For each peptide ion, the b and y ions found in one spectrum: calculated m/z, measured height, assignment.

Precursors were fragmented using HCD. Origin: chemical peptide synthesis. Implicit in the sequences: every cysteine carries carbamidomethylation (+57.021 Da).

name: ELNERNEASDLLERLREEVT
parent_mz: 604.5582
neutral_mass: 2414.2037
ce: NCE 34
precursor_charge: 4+
|mass/charge|Abundance|ion|
|:---|:---|:---|
|120.066|7|y1|
|219.134|2|y2|
|243.134|3|b2|
|451.756|6|y7^2+|
|516.278|3|y8^2+|
|572.820|12|y9^2+|
|629.362|51|y10^2+|
|633.320|1|y5|
|644.004|20|y16^3+|
|686.875|25|y11^2+|
|687.019|21|y17^3+|
|690.019|1|b17^3+|
|725.033|96|y18^3+|
|730.391|100|y12^2+|
|746.404|2|y6|
|762.728|14|y19^3+|
|765.910|42|y13^2+|
|830.431|6|y14^2+|
|835.411|2|b14^2+|
|887.453|6|y15^2+|
END

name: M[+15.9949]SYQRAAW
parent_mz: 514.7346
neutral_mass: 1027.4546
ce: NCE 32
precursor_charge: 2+
|mass/charge|Abundance|ion|
|:---|:---|:---|
|205.097|94|y1|
|235.075|41|b2|
|276.134|28|y2|
|341.652|10|b5^2+|
|377.171|19|b6^2+|
|398.138|18|b3|
|503.272|38|y4|
|631.331|88|y5|
|682.298|16|b5|
|753.335|9|b6|
|794.394|100|y6|
|824.372|46|b7|
|881.426|66|y7|
END

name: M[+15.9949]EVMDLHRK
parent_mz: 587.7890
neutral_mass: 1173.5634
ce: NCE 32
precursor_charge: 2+
|mass/charge|Abundance|ion|
|:---|:---|:---|
|147.113|13|y1|
|277.085|55|b2|
|277.182|1|y4^2+|
|303.214|16|y2|
|334.696|1|y5^2+|
|376.154|56|b3|
|400.216|11|y6^2+|
|440.273|22|y3|
|449.750|26|y7^2+|
|507.194|2|b4|
|514.736|6|b8^2+|
|553.357|49|y4|
|622.221|6|b5|
|668.384|45|y5|
|799.424|100|y6|
|872.364|2|b7|
|898.493|59|y7|
|1027.535|14|y8|
END

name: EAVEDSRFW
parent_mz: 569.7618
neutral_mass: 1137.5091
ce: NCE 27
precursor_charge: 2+
|mass/charge|Abundance|ion|
|:---|:---|:---|
|201.087|42|b2|
|205.097|11|y1|
|300.155|9|b3|
|352.166|8|y2|
|469.722|9|y7^2+|
|595.299|48|y4|
|710.326|78|y5|
|839.368|100|y6|
|934.427|7|b8|
|938.437|38|y7|
END

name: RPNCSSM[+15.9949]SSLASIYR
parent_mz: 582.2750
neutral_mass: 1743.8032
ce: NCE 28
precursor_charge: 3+
|mass/charge|Abundance|ion|
|:---|:---|:---|
|175.119|8|y1|
|254.161|6|b2|
|264.621|2|b4^2+|
|305.171|2|y5^2+|
|338.182|7|y2|
|351.653|3|b6^2+|
|361.713|2|y6^2+|
|368.204|3|b3|
|425.171|10|b7^2+|
|451.266|8|y3|
|468.687|9|b8^2+|
|512.203|9|b9^2+|
|522.263|2|y9^2+|
|528.235|7|b4|
|538.298|54|y4|
|568.745|5|b10^2+|
|604.263|4|b11^2+|
|609.336|100|y5|
|615.267|10|b5|
|702.299|17|b6|
|722.420|42|y6|
|809.452|19|y7|
|849.334|12|b7|
|896.484|27|y8|
|936.366|5|b8|
|1023.398|14|b9|
END

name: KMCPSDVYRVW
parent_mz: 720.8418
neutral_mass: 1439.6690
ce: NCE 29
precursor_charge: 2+
|mass/charge|Abundance|ion|
|:---|:---|:---|
|205.097|7|y1|
|260.143|12|b2|
|304.166|2|y2|
|420.173|31|b3|
|460.267|4|y3|
|511.259|10|y8^2+|
|569.263|13|b9^2+|
|591.274|35|y9^2+|
|618.797|8|b10^2+|
|623.330|11|y4|
|656.794|1|y10^2+|
|719.285|9|b6|
|722.398|25|y5|
|818.354|3|b7|
|837.425|7|y6|
|924.457|11|y7|
|1021.510|100|y8|
|1181.541|43|y9|
|1312.581|22|y10|
END

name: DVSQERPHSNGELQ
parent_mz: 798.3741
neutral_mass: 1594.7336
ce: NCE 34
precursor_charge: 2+
|mass/charge|Abundance|ion|
|:---|:---|:---|
|147.076|41|y1|
|215.103|24|b2|
|260.160|35|y2|
|302.135|5|b3|
|430.193|2|b4|
|446.225|1|y4|
|475.228|9|b8^2+|
|518.744|8|b9^2+|
|559.236|4|b5|
|560.267|2|y5|
|575.765|15|b10^2+|
|604.276|33|b11^2+|
|647.299|2|y6|
|647.810|2|y11^2+|
|668.797|100|b12^2+|
|691.326|5|y12^2+|
|715.337|35|b6|
|725.339|18|b13^2+|
|740.861|2|y13^2+|
|784.358|3|y7|
|812.390|3|b7|
|881.411|7|y8|
|949.449|27|b8|
|1036.481|8|b9|
|1037.512|7|y9|
|1150.524|6|b10|
|1166.555|5|y10|
|1207.545|4|b11|
|1294.613|3|y11|
|1336.588|14|b12|
|1381.646|5|y12|
|1449.672|2|b13|
END

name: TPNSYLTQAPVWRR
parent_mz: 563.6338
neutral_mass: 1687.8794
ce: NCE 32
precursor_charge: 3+
|mass/charge|Abundance|ion|
|:---|:---|:---|
|175.119|8|y1|
|199.108|11|b2|
|313.151|1|b3|
|357.214|6|y5^2+|
|392.732|3|y6^2+|
|400.183|3|b4|
|456.762|5|y7^2+|
|507.286|27|y8^2+|
|563.828|45|y9^2+|
|645.359|34|y10^2+|
|688.875|73|y11^2+|
|713.421|5|y5|
|745.897|100|y12^2+|
|784.458|2|y6|
|794.423|20|y13^2+|
END

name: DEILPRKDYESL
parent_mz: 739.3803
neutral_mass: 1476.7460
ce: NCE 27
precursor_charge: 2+
|mass/charge|Abundance|ion|
|:---|:---|:---|
|219.134|22|y2|
|245.077|89|b2|
|358.161|100|b3|
|471.245|11|b4|
|504.261|11|y8^2+|
|560.803|33|y9^2+|
|617.346|44|y10^2+|
|630.317|33|b10^2+|
|673.833|22|b11^2+|
|681.867|33|y11^2+|
|967.521|11|b8|
|1007.516|89|y8|
|1120.600|22|y9|
END